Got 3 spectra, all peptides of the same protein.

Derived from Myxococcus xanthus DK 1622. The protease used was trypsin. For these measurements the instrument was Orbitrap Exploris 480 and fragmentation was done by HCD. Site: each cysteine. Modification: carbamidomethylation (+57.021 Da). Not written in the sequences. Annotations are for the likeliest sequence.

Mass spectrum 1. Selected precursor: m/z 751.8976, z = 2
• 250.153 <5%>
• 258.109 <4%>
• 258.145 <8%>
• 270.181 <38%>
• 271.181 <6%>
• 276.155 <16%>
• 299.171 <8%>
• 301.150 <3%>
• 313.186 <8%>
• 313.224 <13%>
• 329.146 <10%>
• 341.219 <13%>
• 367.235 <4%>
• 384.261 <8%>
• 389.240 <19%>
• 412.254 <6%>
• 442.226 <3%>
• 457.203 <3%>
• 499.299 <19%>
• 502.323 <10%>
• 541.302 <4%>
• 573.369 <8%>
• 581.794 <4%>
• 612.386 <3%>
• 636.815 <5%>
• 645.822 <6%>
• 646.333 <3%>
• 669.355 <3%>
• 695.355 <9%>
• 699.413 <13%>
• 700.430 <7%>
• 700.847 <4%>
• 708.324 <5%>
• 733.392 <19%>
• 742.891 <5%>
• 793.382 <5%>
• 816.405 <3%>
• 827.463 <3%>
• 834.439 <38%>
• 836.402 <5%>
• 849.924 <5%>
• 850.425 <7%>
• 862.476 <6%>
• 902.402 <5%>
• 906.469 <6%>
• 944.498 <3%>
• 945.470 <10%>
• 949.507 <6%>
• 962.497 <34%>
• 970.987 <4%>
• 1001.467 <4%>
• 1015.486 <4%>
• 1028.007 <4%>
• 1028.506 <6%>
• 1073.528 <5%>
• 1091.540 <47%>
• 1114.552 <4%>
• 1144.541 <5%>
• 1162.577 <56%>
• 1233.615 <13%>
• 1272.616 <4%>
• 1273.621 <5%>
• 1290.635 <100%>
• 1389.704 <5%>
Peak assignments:
- EQ internal, 258.109
- y2-H2O+, 258.145
- b3+, 270.181
- y2+, 276.155
- VGAA internal, 299.171
- a4+, 313.224
- AEQ internal, 329.146
- b4+, 341.219
- a5+, 384.261
- y3+, 389.240
- b5+, 412.254
- y4+, 502.323
- b6+, 541.302
- y10++, 581.794
- y12-H2O++, 636.815
- y12++, 645.822
- b7+, 669.355
- y13++, 695.355
- y6+, 733.392
- parent-H2O++, 742.891
- y7+, 834.439
- y8-NH3+, 945.470
- y8+, 962.497
- b10+, 1001.467
- y9-H2O+, 1073.528
- y9+, 1091.540
- b11+, 1114.552
- y10+, 1162.577
- y11+, 1233.615
- y12-H2O+, 1272.616
- y12-H2O+ isotope, 1273.621
- y12+, 1290.635
- y13+, 1389.704
Candidate peptides:
#1 LVGAAEQTCALLEK: high
Likely co-fragmented peptide: KQIDTLQECDASYSLPGVAR, 3+, precursor 751.04. Ions: y5+ 499.299, y6+ 612.386, y7+ 699.413, b7+ 827.463, y8+ 862.476, y9+ 949.507

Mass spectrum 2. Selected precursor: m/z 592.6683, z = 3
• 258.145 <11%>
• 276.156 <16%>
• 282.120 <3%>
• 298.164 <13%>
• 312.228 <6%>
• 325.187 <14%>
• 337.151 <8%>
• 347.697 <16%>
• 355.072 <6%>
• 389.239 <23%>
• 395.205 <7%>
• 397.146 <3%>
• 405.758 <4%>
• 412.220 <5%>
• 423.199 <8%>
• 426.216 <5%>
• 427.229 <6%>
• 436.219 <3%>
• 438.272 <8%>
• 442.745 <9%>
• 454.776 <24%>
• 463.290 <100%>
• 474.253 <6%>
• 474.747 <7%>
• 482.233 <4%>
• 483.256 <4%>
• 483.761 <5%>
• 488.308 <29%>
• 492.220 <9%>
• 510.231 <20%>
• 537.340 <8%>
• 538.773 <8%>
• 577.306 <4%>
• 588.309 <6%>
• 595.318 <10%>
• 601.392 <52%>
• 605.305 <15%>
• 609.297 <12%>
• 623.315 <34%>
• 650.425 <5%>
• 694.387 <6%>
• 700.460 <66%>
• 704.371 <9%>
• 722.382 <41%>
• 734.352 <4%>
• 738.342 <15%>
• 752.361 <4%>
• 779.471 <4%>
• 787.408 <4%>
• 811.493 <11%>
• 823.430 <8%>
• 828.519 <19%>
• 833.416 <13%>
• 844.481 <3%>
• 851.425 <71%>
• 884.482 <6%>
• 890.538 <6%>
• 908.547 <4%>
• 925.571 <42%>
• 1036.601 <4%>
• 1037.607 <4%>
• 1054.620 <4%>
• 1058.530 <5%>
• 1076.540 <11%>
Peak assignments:
- a3+, 258.145
- y2+, 276.156
- GHS internal, 282.120
- VIV internal, 312.228
- PQV internal, 325.187
- y3+, 389.239
- a4+, 395.205
- DGHS internal, 397.146
- y7-H2O++, 405.758
- b4+, 423.199
- b8++, 426.216
- PQVI internal, 438.272
- y8-NH3++, 454.776
- y8++, 463.290
- b9++, 474.747
- a5+, 482.233
- y4+, 488.308
- b5-H2O+, 492.220
- b5+, 510.231
- PQVIV internal, 537.340
- b10++, 538.773
- b11++, 588.309
- a6+, 595.318
- y5+, 601.392
- b6-H2O+, 605.305
- b6+, 623.315
- PQVIVL internal, 650.425
- b13++, 694.387
- y6+, 700.460
- b7-H2O+, 704.371
- b7+, 722.382
- y7-NH3+, 811.493
- a8+, 823.430
- y7+, 828.519
- b8-H2O+, 833.416
- b8+, 851.425
- y8-NH3+, 908.547
- y8+, 925.571
- y9-H2O+, 1036.601
- y9-H2O+ isotope, 1037.607
- y9+, 1054.620
- b10-H2O+, 1058.530
- b10+, 1076.540
Candidate peptides:
#1 LDGHSIVEPQVIVLEK: high

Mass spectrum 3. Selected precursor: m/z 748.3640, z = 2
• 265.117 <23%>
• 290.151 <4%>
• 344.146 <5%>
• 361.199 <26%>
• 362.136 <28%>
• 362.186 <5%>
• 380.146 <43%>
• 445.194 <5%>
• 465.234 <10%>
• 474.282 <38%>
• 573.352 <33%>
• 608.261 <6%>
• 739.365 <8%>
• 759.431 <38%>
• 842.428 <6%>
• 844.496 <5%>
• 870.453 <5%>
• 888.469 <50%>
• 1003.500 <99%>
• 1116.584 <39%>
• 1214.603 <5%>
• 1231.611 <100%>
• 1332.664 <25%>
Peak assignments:
- b2+, 265.117
- DLD internal, 344.146
- y2+, 361.199
- b3-H2O+, 362.136
- b3+, 380.146
- TDLD internal, 445.194
- y3+, 474.282
- y4+, 573.352
- b5+, 608.261
- parent-H2O++, 739.365
- y5+, 759.431
- y6+, 888.469
- y7+, 1003.500
- y8+, 1116.584
- y9+, 1231.611
- y10+, 1332.664
Candidate peptides:
#1 YTDLDEWVLWR: high

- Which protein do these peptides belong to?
  Calcineurin-like phosphoesterase domain-containing protein (MXAN_4186, Q1D4R2).

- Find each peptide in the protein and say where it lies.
  YTDLDEWVLWR (37-47), LVGAAEQTCALLEK (175-188), LDGHSIVEPQVIVLEK (200-215).

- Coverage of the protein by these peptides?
  The protein has 223 residues and they cover 41 of them (18%).